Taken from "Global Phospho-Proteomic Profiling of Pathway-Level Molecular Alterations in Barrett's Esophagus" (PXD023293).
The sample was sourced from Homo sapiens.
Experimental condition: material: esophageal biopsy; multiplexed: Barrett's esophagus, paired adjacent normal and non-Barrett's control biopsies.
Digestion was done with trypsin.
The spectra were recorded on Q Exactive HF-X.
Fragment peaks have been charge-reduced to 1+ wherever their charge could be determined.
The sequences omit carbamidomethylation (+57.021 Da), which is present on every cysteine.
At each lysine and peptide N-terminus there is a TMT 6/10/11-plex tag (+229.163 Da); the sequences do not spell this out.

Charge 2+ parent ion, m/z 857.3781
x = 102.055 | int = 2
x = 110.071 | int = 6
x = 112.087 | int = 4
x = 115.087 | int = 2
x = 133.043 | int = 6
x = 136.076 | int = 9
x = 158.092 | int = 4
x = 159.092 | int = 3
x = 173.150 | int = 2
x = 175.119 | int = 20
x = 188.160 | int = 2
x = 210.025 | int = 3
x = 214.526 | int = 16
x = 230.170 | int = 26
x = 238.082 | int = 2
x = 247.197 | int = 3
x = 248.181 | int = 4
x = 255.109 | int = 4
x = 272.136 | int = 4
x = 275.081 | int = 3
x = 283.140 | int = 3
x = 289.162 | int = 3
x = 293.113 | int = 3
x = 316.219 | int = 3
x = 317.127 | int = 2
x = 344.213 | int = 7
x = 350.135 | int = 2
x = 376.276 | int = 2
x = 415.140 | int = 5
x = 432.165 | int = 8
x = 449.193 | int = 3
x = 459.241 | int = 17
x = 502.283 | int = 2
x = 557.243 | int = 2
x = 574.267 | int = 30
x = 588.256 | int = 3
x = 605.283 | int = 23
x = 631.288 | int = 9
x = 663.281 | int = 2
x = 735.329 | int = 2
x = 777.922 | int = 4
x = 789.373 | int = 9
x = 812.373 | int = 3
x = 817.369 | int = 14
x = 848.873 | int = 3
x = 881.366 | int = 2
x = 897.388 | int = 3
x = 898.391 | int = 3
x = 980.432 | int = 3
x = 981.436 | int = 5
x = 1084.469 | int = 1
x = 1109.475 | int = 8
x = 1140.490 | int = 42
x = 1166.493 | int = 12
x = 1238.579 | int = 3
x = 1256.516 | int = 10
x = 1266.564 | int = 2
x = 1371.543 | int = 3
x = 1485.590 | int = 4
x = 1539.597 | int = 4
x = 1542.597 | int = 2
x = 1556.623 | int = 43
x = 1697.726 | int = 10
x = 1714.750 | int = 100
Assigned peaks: 175.119: y1 +R; 289.162: y2 +N; 449.193: y3 +C; 605.283: y5 +GV; 897.388: y7 +YE; 1140.490: y9 +GW; 344.213: b1 +N; 459.241: b2 +D; 574.267: b3 +D; 631.288: b4 +G; 817.369: b5 +W; 980.432: b6 +Y; 1109.475: b7 +E; 1166.493: b8 +G; 158.092: y1-NH3; 272.136: y2-NH3; 432.165: y3-NH3; 588.256: y5-NH3; 557.243: b3-NH3; 316.219: a1; 789.373: a5; 848.873: prec-NH3++; 275.081: internal-CN; 293.113: internal-YE; 317.127: internal-GVC; 350.135: internal-YEG; 102.055: imm. E; 112.087: imm. R-NH3; 133.043: imm. C(cam); 136.076: imm. Y; 159.092: imm. W; 230.170: tag ion; 898.391: y7 isotope
Possible identities:
1. NDDGWYEGVCNR, probability 99%
Modified residues: only the fixed ones
Elemental formula: C69[13C]4H105N20[15N]O25S
Precursor mass error: +0.0 ppm
Intensity explained: 54%
Bond coverage: 11 of 11
Neutral mass: 1712.742 Da
Residues whose order the peaks leave open: none